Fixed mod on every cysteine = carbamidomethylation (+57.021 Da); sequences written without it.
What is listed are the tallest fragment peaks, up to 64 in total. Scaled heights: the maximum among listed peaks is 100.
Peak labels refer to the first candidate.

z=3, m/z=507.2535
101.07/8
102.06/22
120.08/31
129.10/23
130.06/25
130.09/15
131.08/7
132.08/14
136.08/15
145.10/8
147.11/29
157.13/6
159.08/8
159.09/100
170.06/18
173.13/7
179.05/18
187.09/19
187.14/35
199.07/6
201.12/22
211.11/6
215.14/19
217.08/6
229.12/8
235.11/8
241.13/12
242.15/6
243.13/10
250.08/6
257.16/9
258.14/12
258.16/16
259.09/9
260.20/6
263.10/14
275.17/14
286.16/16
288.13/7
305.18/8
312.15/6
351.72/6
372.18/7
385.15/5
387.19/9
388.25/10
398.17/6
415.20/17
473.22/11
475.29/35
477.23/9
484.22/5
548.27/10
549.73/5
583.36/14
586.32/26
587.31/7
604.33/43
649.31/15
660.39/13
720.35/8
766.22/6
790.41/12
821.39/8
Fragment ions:
147.11	y1 +K
275.17	y2 +Q
388.25	y3 +L
475.29	y4 +S
604.33	y5 +E
790.41	y6 +W
286.16	b2 +WV
415.20	b3 +E
129.10	y1-H2O
130.09	y1-NH3
257.16	y2-H2O
258.14	y2-NH3
586.32	y5-H2O
387.19	y6-NH3^2
258.16	a2
101.07	Q immonium
102.06	E immonium
159.09	W immonium
Putative peptide: WVEVDTWESLQK
How sure: 99%
Mods: none
Chemical formula: C70H102N16O22
Theoretical neutral mass: 1518.7355 Da
Precursor mass error: +2.1 ppm
Intensity explained: 45%
Backbone bonds with an ion: 8 of 11
From protein: Nicotinamide/nicotinic acid mononucleotide adenylyltransferase 1 (NMNAT1, Q9HAN9)
Residues: 79-90
Taxon: Homo sapiens
Precursor neutral mass: 1518.739 Da
Residues whose order the peaks leave open: W1-V2, V4-T6

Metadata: Sample: Homo sapiens. Sample details: material: colorectal tissue, microdissected cells (FFPE); clinical group: normal mucosa. Protease for the digest: trypsin. Tandem mass spectra were obtained by HCD.